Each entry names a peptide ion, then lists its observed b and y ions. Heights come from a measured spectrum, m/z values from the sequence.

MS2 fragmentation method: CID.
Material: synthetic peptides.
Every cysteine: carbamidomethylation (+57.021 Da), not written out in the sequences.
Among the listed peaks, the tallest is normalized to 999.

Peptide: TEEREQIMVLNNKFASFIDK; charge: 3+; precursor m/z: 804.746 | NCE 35
262.140 164 y_2
323.146 45 b_5^2+
340.684 45 y_6^2+
360.140 30 b_3
375.224 75 y_3
387.175 30 b_6^2+
414.219 15 y_7^2+
443.717 60 b_7^2+
478.266 104 y_8^2+
509.237 119 b_8^2+
516.241 89 b_4
522.292 60 y_4
535.287 194 y_9^2+
558.771 119 b_9^2+
592.309 194 y_10^2+
609.324 239 y_5
615.313 60 b_10^2+
645.284 119 b_5
648.851 239 y_11^2+
672.335 134 b_11^2+
680.361 418 y_6
698.385 149 y_12^2+
729.356 104 b_12^2+
763.905 89 y_13^2+
773.342 388 b_6
793.404 433 b_13^2+
820.447 30 y_14^2+
827.430 999 y_7
866.938 313 b_14^2+
884.477 89 y_15^2+
886.427 581 b_7
902.457 224 b_15^2+
945.973 149 b_16^2+
948.998 45 y_16^2+
955.525 194 y_8
1017.467 611 b_8
1019.507 268 b_17^2+
1069.568 283 y_9
1076.049 164 b_18^2+
1091.570 60 y_18^2+
1116.535 999 b_9
1133.562 999 b_19^2+
1183.611 328 y_10
1229.620 522 b_10
1296.695 209 y_11
1343.662 119 b_11
1395.763 89 y_12
1457.705 89 b_12
1526.804 30 y_13
1585.800 15 b_13

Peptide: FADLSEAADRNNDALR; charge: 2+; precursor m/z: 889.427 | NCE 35
288.203 10 y_2
334.140 40 b_3
359.240 390 y_3
474.267 20 y_4
522.763 20 y_9^2+
534.256 10 b_5
558.281 140 y_10^2+
588.310 20 y_5
663.298 20 b_6
666.319 30 y_12^2+
702.353 110 y_6
722.861 999 y_13^2+
734.336 20 b_7
780.374 50 y_14^2+
802.371 10 b_15^2+
805.373 10 b_8
815.893 20 y_15^2+
858.454 340 y_7
920.400 40 b_9
973.481 20 y_8
1044.518 10 y_9
1076.501 70 b_10
1190.544 20 b_11
1304.587 20 b_12
1419.614 629 b_13
1444.714 20 y_13
1490.651 40 b_14
1603.735 90 b_15

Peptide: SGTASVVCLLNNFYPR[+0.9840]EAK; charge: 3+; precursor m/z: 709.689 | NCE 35
218.150 60 y_2
246.108 40 b_3
252.642 20 y_4^2+
301.169 270 y_5^2+
317.146 20 b_4
347.193 170 y_3
382.701 130 y_6^2+
404.178 40 b_5
456.235 100 y_7^2+
503.246 90 b_6
504.278 80 y_4
513.256 80 y_8^2+
570.278 370 y_9^2+
601.330 619 y_5
602.314 460 b_7
626.820 260 y_10^2+
683.362 549 y_11^2+
762.345 10 b_8
763.377 569 y_12^2+
764.394 999 y_6
812.911 370 y_13^2+
862.445 230 y_14^2+
875.429 100 b_9
905.961 160 y_15^2+
911.462 130 y_7
941.480 370 y_16^2+
955.459 90 b_17^2+
988.513 170 b_10
990.978 300 b_18^2+
992.004 300 y_17^2+
1025.505 100 y_8
1102.556 40 b_11
1139.548 20 y_9
1216.599 80 b_12
1363.667 80 b_13
1365.716 20 y_11
1526.731 40 b_14

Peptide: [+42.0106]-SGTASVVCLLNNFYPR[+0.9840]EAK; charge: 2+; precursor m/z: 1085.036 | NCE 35
347.193 60 y_3
359.156 20 b_4
545.257 50 b_6
570.278 10 y_9^2+
601.330 999 y_5
644.325 100 b_7
764.394 330 y_6
804.356 40 b_8
911.462 150 y_7
911.943 40 b_16^2+
917.440 200 b_9
992.004 30 y_17^2+
1011.983 10 b_18^2+
1020.515 30 y_18^2+
1025.505 140 y_8
1030.524 310 b_10
1139.548 250 y_9
1144.567 20 b_11
1252.632 120 y_10
1258.610 90 b_12
1365.716 30 y_11
1405.678 639 b_13
1525.747 80 y_12
1568.741 749 b_14
1624.815 20 y_13
1665.794 40 b_15
1951.922 30 b_17

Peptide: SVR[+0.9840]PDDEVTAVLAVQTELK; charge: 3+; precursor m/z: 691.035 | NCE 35
245.647 10 y_4^2+
260.197 100 y_2
344.193 20 b_3
359.211 20 y_6^2+
389.239 210 y_3
400.675 20 b_7^2+
441.246 40 b_4
450.209 30 b_8^2+
451.271 30 y_8^2+
490.287 500 y_4
500.733 60 b_9^2+
536.251 320 b_10^2+
556.273 140 b_5
585.786 999 b_11^2+
586.848 70 y_11^2+
618.346 120 y_5
636.382 70 y_12^2+
642.328 709 b_12^2+
671.299 320 b_6
677.846 629 b_13^2+
700.903 80 y_13^2+
717.414 110 y_6
727.380 360 b_14^2+
758.417 70 y_14^2+
788.451 80 y_7
791.410 689 b_15^2+
800.342 80 b_7
841.933 609 b_16^2+
864.457 60 y_16^2+
899.411 100 b_8
901.535 100 y_8
906.455 290 b_17^2+
942.999 50 y_17^2+
962.997 829 b_18^2+
992.534 90 y_18^2+
1000.604 40 y_9
1071.641 50 y_10
1170.564 50 b_11
1283.648 20 b_12
1354.685 10 b_13

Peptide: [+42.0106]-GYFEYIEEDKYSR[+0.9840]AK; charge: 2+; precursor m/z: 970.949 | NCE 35
375.235 40 y_3
410.171 280 b_3
462.267 110 y_4
539.214 859 b_4
563.772 10 y_9^2+
620.314 40 y_10^2+
625.330 150 y_5
702.277 999 b_5
740.319 20 b_11^2+
753.425 270 y_6
783.835 10 b_12^2+
815.361 609 b_6
839.902 30 y_13^2+
862.378 20 b_13^2+
868.452 280 y_7
944.404 270 b_7
997.495 160 y_8
1073.446 60 b_8
1126.537 340 y_9
1239.622 170 y_10
1316.568 60 b_10
1402.685 150 y_11
1479.631 240 b_11
1531.728 70 y_12
1566.663 130 b_12
1723.749 60 b_13
1794.786 40 b_14

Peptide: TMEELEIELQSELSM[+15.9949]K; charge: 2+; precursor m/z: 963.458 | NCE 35
294.148 40 y_2
362.138 20 b_3
381.180 420 y_3
476.244 30 y_8^2+
491.181 50 b_4
494.264 230 y_4
604.265 160 b_5
623.307 140 y_5
710.339 839 y_6
718.371 20 y_12^2+
733.307 320 b_6
782.892 20 y_13^2+
838.398 539 y_7
846.391 390 b_7
847.414 280 y_14^2+
912.934 40 y_15^2+
951.482 539 y_8
975.434 130 b_8
1080.524 999 y_9
1088.518 470 b_9
1193.608 490 y_10
1216.577 559 b_10
1303.609 180 b_11
1322.651 400 y_11
1432.651 150 b_12
1435.735 140 y_12
1545.735 470 b_13
1564.777 80 y_13
1632.767 70 b_14
1779.803 70 b_15

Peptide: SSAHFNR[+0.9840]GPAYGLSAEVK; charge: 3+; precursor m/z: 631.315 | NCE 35
246.108 60 b_3
352.203 20 y_7^2+
375.224 50 y_3
383.167 40 b_4
401.186 70 b_7^2+
429.696 50 b_8^2+
433.735 100 y_8^2+
446.261 110 y_4
469.253 70 y_9^2+
478.223 50 b_9^2+
513.741 230 b_10^2+
517.779 490 y_10^2+
530.236 30 b_5
533.293 270 y_5
546.290 270 y_11^2+
595.273 549 b_11^2+
623.784 60 b_12^2+
624.833 90 y_12^2+
644.279 30 b_6
646.377 160 y_6
680.326 110 b_13^2+
681.854 30 y_13^2+
703.398 999 y_7
723.842 120 b_14^2+
755.388 90 y_14^2+
759.360 60 b_15^2+
801.364 200 b_7
823.918 160 y_15^2+
858.385 160 b_8
859.436 50 y_16^2+
866.462 420 y_8
873.416 130 b_17^2+
902.952 90 y_17^2+
937.499 50 y_9
1026.475 70 b_10
1034.552 100 y_10
1091.573 40 y_11

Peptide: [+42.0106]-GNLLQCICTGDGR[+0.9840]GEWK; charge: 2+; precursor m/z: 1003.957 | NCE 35
327.166 300 b_3
333.192 60 y_2
440.250 480 b_4
462.235 140 y_3
519.256 599 y_4
568.309 30 b_5
720.306 50 y_12^2+
728.340 589 b_6
733.363 250 y_6
784.335 190 y_13^2+
841.424 440 b_7
848.390 340 y_7
897.419 40 y_15^2+
905.411 370 y_8
930.904 140 b_16^2+
954.441 160 y_16^2+
1006.459 30 y_9
1102.502 60 b_9
1166.490 999 y_10
1274.550 110 b_11
1279.574 140 y_11
1331.572 40 b_12
1439.604 250 y_12
1488.657 80 b_13
1567.663 350 y_13
1674.721 270 b_15
1860.800 30 b_16

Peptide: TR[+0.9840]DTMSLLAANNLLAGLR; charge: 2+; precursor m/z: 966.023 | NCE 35
288.203 30 y_2
345.224 150 y_3
374.167 30 b_3
416.262 260 y_4
475.215 20 b_4
529.346 230 y_5
588.290 30 b_11^2+
606.255 80 b_5
642.430 150 y_6
645.311 10 b_12^2+
693.287 80 b_6
728.919 60 y_14^2+
756.473 240 y_7
758.395 40 b_14^2+
793.914 40 b_15^2+
806.371 190 b_7
822.425 90 b_16^2+
836.956 80 y_16^2+
870.516 839 y_8
878.967 50 b_17^2+
915.499 160 y_17^2+
919.455 250 b_8
941.553 809 y_9
990.492 70 b_9
1012.590 999 y_10
1061.530 240 b_10
1125.674 609 y_11
1175.573 110 b_11
1238.758 140 y_12
1289.615 60 b_12
1325.790 210 y_13
1402.699 150 b_13
1456.830 40 y_14
1515.784 210 b_14
1557.878 10 y_15
1586.821 160 b_15
1643.842 20 b_16
1672.905 100 y_16
1756.926 160 b_17

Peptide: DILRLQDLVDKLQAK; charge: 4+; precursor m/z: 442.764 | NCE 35
229.118 40 b_2
401.245 20 y_7^2+
457.787 10 y_8^2+
476.284 50 y_12^3+
513.979 999 y_13^3+

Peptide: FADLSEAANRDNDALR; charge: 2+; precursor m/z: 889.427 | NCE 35
288.203 10 y_2
334.140 40 b_3
359.240 380 y_3
474.267 20 y_4
558.281 140 y_10^2+
588.310 330 y_5
622.803 20 y_11^2+
666.319 20 y_12^2+
703.337 70 y_6
722.861 999 y_13^2+
745.829 10 b_14^2+
780.374 80 y_14^2+
815.893 10 y_15^2+
859.438 20 y_7
973.481 20 y_8
1075.517 40 b_10
1115.555 10 y_10
1190.544 390 b_11
1304.587 20 b_12
1419.614 619 b_13
1490.651 40 b_14
1603.735 90 b_15